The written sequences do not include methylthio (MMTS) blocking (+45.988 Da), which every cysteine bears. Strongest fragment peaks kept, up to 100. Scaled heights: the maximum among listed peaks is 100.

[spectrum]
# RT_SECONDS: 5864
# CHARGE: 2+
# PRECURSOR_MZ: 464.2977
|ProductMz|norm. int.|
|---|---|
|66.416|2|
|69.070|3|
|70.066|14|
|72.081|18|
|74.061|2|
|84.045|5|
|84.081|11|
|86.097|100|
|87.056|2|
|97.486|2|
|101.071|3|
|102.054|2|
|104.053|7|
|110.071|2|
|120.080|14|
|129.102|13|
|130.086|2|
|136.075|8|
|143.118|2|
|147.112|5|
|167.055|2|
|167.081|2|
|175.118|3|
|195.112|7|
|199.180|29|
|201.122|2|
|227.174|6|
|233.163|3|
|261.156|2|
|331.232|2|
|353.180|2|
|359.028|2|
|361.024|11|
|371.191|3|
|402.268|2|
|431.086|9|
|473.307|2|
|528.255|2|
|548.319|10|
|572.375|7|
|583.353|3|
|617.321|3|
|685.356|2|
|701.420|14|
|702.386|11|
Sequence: LLEVAALAK, almost certain
Mods: none | Theoretical neutral mass: 926.5801 Da | Error: +0.8 ppm | Share of listed intensity explained: 62% | Bond coverage: 6 of 8 | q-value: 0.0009 | Protein: Protein CSF1 (CSF1, Q12150) | Position in protein: 1314-1322 | Protein's organism: Saccharomyces cerevisiae | Observed mass: 926.581 Da | Residues the ladder does not order: L7-A8
Peak labels: y1 (147.112); y3 (331.232); y4 (402.268); y5 (473.307); y6 (572.375); y7 (701.420); b2 (227.174); y1-H2O (129.102); y1-NH3 (130.086); y2-NH3 (201.122); a2 (199.180); EVAA internal (371.191); V immonium (72.081); E-H2O immonium (84.045); K-NH3 immonium (84.081); L/I immonium (86.097); E immonium (102.054)

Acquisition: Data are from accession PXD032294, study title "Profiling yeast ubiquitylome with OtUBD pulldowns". The specimen is from Saccharomyces cerevisiae. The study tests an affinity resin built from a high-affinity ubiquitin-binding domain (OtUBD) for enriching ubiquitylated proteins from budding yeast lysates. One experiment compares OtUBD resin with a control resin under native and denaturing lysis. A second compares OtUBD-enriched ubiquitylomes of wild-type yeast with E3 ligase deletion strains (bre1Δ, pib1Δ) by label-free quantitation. Experimental condition: material: whole cell lysate, affinity pulldown eluate; medium: YPD; time: mid-exponential phase. Proteins were subjected to digestion with trypsin. Mass spectrometer used: Q Exactive.